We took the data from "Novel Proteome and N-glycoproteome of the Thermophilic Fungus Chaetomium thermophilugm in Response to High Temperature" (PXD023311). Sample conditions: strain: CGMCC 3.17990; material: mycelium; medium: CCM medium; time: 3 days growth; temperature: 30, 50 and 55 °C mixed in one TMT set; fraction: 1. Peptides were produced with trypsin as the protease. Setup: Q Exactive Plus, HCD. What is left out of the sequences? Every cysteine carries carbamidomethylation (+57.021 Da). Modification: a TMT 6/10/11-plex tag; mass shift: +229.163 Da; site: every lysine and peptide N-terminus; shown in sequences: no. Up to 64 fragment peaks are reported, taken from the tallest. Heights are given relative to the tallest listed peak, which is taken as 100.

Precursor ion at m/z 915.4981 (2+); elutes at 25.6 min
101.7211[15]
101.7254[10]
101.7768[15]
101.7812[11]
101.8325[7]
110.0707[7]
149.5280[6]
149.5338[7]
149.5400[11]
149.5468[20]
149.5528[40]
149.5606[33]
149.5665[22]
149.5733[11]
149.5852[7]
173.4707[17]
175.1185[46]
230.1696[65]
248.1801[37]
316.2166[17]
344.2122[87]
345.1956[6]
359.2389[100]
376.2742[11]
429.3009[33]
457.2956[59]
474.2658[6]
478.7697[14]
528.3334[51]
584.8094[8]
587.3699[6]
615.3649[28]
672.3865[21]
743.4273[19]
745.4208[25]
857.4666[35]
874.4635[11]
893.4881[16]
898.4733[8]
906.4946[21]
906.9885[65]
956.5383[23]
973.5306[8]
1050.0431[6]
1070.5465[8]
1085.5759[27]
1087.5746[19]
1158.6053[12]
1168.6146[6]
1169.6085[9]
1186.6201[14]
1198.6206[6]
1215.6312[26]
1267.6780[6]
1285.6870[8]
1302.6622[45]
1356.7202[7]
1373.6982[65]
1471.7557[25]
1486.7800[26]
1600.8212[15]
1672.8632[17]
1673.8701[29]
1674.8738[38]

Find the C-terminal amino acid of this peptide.
Arginine, i.e. R.

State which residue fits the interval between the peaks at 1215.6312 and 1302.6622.
That is a gap of 87.0310, so it matches serine (S) (residue mass 87.0320).

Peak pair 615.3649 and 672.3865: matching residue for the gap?
For a gap of 57.0216, the match is glycine (G), with residue mass 57.0215.

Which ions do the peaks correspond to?
175.1185 [y1] | 230.1696 [intact tag] | 316.2166 [a1] | 344.2122 [b1] | 359.2389 [y3] | 429.3009 [a2] | 457.2956 [b2] | 474.2658 [y4] | 528.3334 [b3] | 587.3699 [a4] | 615.3649 [b4] | 672.3865 [b5] | 743.4273 [b6] | 745.4208 [y7] | 857.4666 [b7] | 874.4635 [y8] | 906.4946 [prec-H2O++] | 906.9885 [prec-NH3++] | 956.5383 [b8] | 973.5306 [y9] | 1070.5465 [y10-NH3] | 1085.5759 [b9] | 1087.5746 [y10] | 1158.6053 [y11] | 1168.6146 [b10-H2O] | 1169.6085 [b10-H2O iso1] | 1186.6201 [b10] | 1215.6312 [y12] | 1267.6780 [b11-H2O] | 1285.6870 [b11] | 1302.6622 [y13] | 1356.7202 [b12] | 1373.6982 [y14] | 1471.7557 [b13] | 1486.7800 [y15]

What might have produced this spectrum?
  NIASGANVETVADALR (0.99)

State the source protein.
Nucleoporin NUP170 (NUP170, G0S7B6, Chaetomium thermophilum), residues 826 to 841.